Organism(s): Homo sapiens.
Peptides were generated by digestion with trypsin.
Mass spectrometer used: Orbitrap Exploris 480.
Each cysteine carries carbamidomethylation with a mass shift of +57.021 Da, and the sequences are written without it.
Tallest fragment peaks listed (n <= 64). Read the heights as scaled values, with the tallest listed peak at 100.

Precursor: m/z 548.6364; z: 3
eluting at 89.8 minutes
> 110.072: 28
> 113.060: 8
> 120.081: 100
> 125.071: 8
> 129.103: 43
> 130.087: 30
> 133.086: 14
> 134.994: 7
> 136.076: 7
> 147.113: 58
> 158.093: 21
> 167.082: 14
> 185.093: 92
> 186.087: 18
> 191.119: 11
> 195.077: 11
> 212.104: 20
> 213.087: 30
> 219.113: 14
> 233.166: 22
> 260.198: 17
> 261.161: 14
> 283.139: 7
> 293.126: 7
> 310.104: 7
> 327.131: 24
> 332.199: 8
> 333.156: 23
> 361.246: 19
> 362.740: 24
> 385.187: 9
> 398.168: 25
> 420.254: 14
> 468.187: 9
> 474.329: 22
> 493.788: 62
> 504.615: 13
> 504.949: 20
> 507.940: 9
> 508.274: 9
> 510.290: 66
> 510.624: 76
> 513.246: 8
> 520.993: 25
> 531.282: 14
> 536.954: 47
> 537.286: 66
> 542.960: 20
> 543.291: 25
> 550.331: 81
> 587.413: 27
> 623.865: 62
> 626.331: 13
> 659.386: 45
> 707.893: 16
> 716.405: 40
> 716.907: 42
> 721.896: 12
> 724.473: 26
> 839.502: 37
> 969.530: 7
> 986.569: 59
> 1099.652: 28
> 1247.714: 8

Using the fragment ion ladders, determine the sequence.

The precursor has m/z 548.6364 and charge 3+, which gives a neutral mass of 1642.887 Da.

The y-ion series, read from the C-terminus, with a start of 19.018 (water plus a proton):
y1 147.113: +128.095 = K
y2 260.198: +113.085 = L/I
y3 361.246: +101.048 = T
y4 474.329: +113.083 = L/I
y5 587.413: +113.084 = L/I
y6 724.473: +137.060 = H
y7 839.502: +115.029 = D
y8 986.569: +147.067 = F
y9 1099.652: +113.083 = L/I
Spacing between the final y ion and MH+: 544.24 = an unread stretch

b series from the N-terminal end, starting value H+ (1.007):
b2 213.087: +212.080 = tentatively D + P, order unknown
b3 327.131: +114.044 = N
b4 398.168: +71.037 = A

b 398.168 plus y 1099.652 differs from the neutral mass plus two protons by 147.08 = F

Partial sequence: [212.080 Da]NAFLFDHLLTLK. L is written for L/I.

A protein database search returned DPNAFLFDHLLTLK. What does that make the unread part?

DP accounts for the 212.080 gap (calc. 212.080).
The peptide's calculated mass is 1642.872 Da.

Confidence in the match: 99%
Fragment matches: 110.072 immonium H | 120.081 immonium F | 129.103 y1-H2O | 130.087 y1-NH3 | 147.113 y1 | 158.093 internal NA-CO | 185.093 a2 | 186.087 internal NA | 191.119 internal AF-CO | 195.077 b2-H2O | 212.104 internal PN | 213.087 b2 | 219.113 internal AF | 233.166 internal FL-CO | 260.198 y2 | 261.161 internal FL | 283.139 internal PNA | 310.104 b3-NH3 | 327.131 b3 | 332.199 internal AFL | 333.156 internal NAF | 361.246 y3 | 362.740 y6++ | 398.168 b4 | 420.254 y7++ | 474.329 y4 | 493.788 y8++ | 510.290 y13+++ | 510.624 y13+++ 13C | 513.246 internal LFDH | 542.960 prec-NH3+++ | 543.291 internal PNAFL | 550.331 y9++ | 587.413 y5 | 623.865 y10++ | 659.386 y11++ | 707.893 y12-NH3++ | 716.405 y12++ | 716.907 y12++ 13C | 724.473 y6 | 839.502 y7 | 986.569 y8 | 1099.652 y9